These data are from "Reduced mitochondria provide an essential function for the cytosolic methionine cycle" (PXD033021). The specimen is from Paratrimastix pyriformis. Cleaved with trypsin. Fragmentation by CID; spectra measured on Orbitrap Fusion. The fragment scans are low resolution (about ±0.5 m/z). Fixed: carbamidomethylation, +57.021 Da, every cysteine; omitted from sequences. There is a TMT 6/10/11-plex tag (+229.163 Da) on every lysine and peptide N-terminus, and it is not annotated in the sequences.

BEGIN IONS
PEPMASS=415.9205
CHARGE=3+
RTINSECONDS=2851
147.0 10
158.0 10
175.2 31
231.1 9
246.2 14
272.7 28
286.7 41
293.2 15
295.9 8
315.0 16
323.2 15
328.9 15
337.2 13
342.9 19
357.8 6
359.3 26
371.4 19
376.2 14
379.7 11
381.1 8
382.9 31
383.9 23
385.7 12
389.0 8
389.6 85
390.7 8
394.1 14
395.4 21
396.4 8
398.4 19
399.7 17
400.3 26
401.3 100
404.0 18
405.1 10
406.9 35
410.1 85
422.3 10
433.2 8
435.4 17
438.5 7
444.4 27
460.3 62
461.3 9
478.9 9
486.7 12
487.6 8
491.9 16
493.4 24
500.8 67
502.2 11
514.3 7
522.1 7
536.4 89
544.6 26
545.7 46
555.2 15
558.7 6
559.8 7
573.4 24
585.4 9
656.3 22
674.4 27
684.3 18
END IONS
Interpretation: RGETLTLAR (prob. 0.98)
Modified residues: only the fixed ones
Mass error: -0.6 ppm
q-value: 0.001
Taxon: Paratrimastix pyriformis
Neutral mass: 1244.740 Da
Residues the ladder does not order: R1-E3
Assignments: 175.2 -> y1 | 246.2 -> y2 | 359.3 -> y3 | 460.3 -> y4 | 573.4 -> y5 | 674.4 -> y6 | 286.7 -> b3^2 | 337.2 -> b4^2 | 444.4 -> b6^2 | 500.8 -> b7^2 | 536.4 -> b8^2 | 158.0 -> y1-NH3 | 410.1 -> p-H2O^3 | 461.3 -> y4 M+1